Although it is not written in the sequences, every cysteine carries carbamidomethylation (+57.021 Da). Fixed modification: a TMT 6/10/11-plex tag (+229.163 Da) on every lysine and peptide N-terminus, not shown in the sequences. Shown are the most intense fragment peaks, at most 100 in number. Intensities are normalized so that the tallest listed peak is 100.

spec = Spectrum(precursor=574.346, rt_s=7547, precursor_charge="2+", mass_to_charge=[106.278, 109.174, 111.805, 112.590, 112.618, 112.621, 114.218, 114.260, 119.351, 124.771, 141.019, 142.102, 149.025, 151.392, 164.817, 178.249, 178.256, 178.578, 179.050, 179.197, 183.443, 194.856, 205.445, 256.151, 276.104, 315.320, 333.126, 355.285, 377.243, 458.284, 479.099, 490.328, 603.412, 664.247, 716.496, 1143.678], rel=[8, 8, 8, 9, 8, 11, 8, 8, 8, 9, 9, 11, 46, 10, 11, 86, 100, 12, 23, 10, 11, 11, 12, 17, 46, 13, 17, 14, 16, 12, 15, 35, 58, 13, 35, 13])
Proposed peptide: FLLIVGPC, 99%
Formula: C52[13C]4H91N10[15N]O12S
Intensity explained: 31%
Cleavages seen: 7 of 7
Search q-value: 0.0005
Precursor neutral mass: 1146.677 Da
Specificity: one end was not made by the enzyme
Residues whose order the peaks leave open: none
What each peak is:
179.050 → y1
276.104 → y2
333.126 → y3
377.243 → b1
490.328 → b2
603.412 → b3
716.496 → b4

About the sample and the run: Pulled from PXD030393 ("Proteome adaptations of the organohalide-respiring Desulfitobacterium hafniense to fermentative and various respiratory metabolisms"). Taxonomy: Desulfitobacterium hafniense DCB-2. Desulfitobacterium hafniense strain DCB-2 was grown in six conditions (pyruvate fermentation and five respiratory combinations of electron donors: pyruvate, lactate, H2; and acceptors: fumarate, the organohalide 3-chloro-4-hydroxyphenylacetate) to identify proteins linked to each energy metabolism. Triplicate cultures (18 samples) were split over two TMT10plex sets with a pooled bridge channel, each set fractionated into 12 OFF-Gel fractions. Experimental condition: strain: DCB-2; material: cells; extract: OFF-Gel peptide fraction; fraction: 04. The proteins had been digested by trypsin. How were the spectra acquired? On Orbitrap Fusion Lumos, using HCD.